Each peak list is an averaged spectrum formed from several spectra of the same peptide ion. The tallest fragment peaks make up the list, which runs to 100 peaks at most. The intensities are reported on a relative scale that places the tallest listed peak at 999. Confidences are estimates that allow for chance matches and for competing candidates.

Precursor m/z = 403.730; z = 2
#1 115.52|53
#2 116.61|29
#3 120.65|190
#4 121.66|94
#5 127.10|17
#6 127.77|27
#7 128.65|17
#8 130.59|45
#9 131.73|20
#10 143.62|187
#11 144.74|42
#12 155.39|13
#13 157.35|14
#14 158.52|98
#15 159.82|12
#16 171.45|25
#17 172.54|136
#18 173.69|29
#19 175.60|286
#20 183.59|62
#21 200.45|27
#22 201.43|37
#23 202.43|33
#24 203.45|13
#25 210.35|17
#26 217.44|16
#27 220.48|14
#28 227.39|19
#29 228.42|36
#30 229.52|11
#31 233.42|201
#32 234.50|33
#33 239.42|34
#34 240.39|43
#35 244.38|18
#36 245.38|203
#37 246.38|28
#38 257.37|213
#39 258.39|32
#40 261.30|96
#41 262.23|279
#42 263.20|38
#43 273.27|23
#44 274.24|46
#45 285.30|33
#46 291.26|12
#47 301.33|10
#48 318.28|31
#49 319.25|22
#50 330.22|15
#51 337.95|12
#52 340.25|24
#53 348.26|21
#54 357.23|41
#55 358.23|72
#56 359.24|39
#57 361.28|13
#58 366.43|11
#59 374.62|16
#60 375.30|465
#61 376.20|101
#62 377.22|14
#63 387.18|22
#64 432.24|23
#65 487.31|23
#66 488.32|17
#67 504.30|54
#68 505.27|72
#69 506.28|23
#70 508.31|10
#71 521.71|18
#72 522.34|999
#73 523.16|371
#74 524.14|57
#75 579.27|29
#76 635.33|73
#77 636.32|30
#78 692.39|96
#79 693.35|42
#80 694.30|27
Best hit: GGGLFLSR
Confidence: 99%
Lower-ranked matches: n/a
Modified residues: none
Elemental formula: C36H59N11O10
Calculated mass: 805.4446 Da
Explained intensity: 43%
Bond coverage: 4 of 7
Annotation:
  522.34 y_4
  375.30 y_3
  523.16 y_4 M+1
  262.23 y_2
  376.20 y_3 M+1
  692.39 y_6
  358.23 y_3-NH3
  504.30 y_4-H2O
  693.35 y_6 M+1
  285.30 b_4
  432.24 b_5

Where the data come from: Biological source: Zea mays. Fragmented using HCD. Expect fragment mass errors of up to 0.5 m/z.